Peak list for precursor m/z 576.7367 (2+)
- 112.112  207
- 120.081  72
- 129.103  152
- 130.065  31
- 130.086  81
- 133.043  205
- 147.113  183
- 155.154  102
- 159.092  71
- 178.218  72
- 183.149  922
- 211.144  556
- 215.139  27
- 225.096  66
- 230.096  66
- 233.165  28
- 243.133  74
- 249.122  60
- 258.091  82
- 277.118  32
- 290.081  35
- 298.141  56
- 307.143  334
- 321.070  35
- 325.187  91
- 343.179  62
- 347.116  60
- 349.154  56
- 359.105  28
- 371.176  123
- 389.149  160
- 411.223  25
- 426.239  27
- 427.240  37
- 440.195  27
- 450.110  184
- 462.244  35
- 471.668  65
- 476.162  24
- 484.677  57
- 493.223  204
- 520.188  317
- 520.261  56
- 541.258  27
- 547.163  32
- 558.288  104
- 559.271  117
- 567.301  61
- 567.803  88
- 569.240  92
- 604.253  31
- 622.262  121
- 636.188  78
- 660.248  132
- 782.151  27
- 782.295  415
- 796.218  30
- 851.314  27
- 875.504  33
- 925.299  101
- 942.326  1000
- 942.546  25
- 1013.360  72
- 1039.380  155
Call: [+26.0157]-LAC[+57.0215]C[+57.0215]EWC[+57.0215]K
P(correct): 80%
Peaks accounted for: 942.326 -> y6; 183.149 -> a2; 211.144 -> b2; 782.295 -> y5; 307.143 -> y2; 112.112 -> a1; 133.043 -> imm(C(cam)); 493.223 -> y3; 450.110 -> int C[+57.0215]C[+57.0215]E; 147.113 -> y1; 129.103 -> y1-H2O; 660.248 -> b5; 371.176 -> b3; 622.262 -> y4; 925.299 -> y6-NH3; 130.086 -> y1-NH3; 636.188 -> int C[+57.0215]C[+57.0215]EW; 1013.360 -> y7; 159.092 -> imm(W); 471.668 -> y6++; 343.179 -> a3; 347.116 -> int WC[+57.0215]; 321.070 -> int C[+57.0215]C[+57.0215]; 290.081 -> int C[+57.0215]E; 604.253 -> y4-H2O; 476.162 -> int C[+57.0215]EW

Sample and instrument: Conditions of this sample: run type: standard; material: synthetic tryptic peptide pool. Fragmentation: HCD; instrument: Orbitrap Fusion ETD. Material: synthetic peptides.